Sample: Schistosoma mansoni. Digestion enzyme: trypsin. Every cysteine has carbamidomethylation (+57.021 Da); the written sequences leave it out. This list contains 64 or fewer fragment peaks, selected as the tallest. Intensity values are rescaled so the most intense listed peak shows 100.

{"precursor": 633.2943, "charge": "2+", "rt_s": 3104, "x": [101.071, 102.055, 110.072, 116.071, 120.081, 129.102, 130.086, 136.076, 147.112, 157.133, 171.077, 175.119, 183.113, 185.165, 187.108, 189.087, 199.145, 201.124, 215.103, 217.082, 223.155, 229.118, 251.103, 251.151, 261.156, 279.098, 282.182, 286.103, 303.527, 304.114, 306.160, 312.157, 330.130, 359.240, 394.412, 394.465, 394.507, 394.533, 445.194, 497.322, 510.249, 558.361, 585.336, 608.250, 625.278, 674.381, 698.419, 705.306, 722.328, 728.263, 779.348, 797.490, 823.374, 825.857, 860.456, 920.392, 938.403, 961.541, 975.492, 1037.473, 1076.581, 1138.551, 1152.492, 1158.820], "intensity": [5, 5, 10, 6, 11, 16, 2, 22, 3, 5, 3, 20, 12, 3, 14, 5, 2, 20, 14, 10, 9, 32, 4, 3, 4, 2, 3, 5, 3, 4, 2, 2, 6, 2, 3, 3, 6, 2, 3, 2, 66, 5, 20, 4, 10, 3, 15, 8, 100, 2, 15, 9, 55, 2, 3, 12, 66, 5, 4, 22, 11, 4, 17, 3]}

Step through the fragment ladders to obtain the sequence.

Given a precursor m/z of 633.2943 and a charge of 2+, the neutral mass equals 1264.574 Da.

Start at 19.018 (water plus a proton) and follow the y series from the C-terminus:
y1 175.119: +156.101 = R
y2 306.160: +131.041 = M
y4 510.249: +204.089 = maybe F + G; order not shown
y5 625.278: +115.029 = D
y6 722.328: +97.050 = P
y7 823.374: +101.046 = T
y8 938.403: +115.029 = D
y9 1037.473: +99.070 = V
y10 1152.492: +115.019 = D
The last y ion falls 113.09 short of MH+, which corresponds to L/I

These steps get as far as LDVDTPD[204.089 Da]MR, leaving the gaps open. Any L could be I.

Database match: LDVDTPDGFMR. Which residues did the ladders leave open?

204.089: GF, 204.090 by calculation
The peptide's calculated mass is 1264.576 Da.

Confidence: almost certain
Fragment ions:
ion	m/z
y1	175.12
y2	306.16
y4	510.25
y5	625.28
y6	722.33
y7	823.37
y8	938.40
y9	1037.47
y10	1152.49
b2	229.12
y5-NH3	608.25
y6-NH3	705.31
y8-H2O	920.39
a2	201.12
internal-DV-CO	187.11
internal-DV	215.10
internal-DT	217.08
internal-DVD	330.13
imm F	120.08
Likely co-fragmented peptide: STDYVLPEALR (2+, m/z 632.33): b2 189.09, b3 304.11, y3 359.24, y5 585.34, y6 698.42, y7 797.49